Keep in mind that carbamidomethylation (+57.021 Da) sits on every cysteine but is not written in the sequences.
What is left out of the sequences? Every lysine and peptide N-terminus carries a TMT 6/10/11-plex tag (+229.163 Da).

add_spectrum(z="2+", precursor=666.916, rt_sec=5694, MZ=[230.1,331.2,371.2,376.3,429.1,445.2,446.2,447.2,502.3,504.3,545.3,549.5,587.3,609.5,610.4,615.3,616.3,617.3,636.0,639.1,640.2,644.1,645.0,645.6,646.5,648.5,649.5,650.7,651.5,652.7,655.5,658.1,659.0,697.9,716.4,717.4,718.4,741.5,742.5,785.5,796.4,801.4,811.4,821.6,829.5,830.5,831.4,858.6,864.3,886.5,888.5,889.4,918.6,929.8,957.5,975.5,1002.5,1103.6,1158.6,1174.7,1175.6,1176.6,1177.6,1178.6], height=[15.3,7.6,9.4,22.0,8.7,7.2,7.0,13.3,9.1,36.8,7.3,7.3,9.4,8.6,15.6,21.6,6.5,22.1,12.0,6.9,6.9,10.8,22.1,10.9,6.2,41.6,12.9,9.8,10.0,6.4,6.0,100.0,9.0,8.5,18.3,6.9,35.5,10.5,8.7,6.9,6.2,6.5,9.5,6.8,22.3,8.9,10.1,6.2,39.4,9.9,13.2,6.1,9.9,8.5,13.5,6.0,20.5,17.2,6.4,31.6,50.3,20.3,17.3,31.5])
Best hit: TNGLTLGAK (confidence 99%)
PTMs: only the fixed ones
Chemical formula: C53[13C]8H107N13[15N]2O17
Theoretical neutral mass: 1331.8178 Da
Matched intensity: 45%
Backbone bonds with an ion: 8 of 8
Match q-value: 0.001
Protein's organism: Mus musculus
Cleavage: one end was not made by the enzyme
Matched peaks: {"331.2": "b1", "376.3": "y1", "445.2": "b2", "447.2": "y2", "502.3": "b3", "504.3": "y3", "587.3": "a4", "615.3": "b4", "616.3": "b4 13C", "617.3": "y4", "658.1": "prec-H2O++", "716.4": "b5", "717.4": "b5 13C", "718.4": "y5", "801.4": "a6", "811.4": "b6-H2O", "829.5": "b6", "830.5": "b6 13C", "831.4": "y6", "886.5": "b7", "888.5": "y7", "889.4": "y7 13C", "957.5": "b8", "1002.5": "y8"}

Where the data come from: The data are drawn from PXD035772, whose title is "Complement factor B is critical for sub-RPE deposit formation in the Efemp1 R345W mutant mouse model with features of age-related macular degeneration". The origin of the sample is Mus musculus. Digestion protease: trypsin. The fragmentation method was CID, and the measurements were made on Orbitrap Fusion Lumos. Fragments were measured at unit resolution, so match them within 0.5 m/z.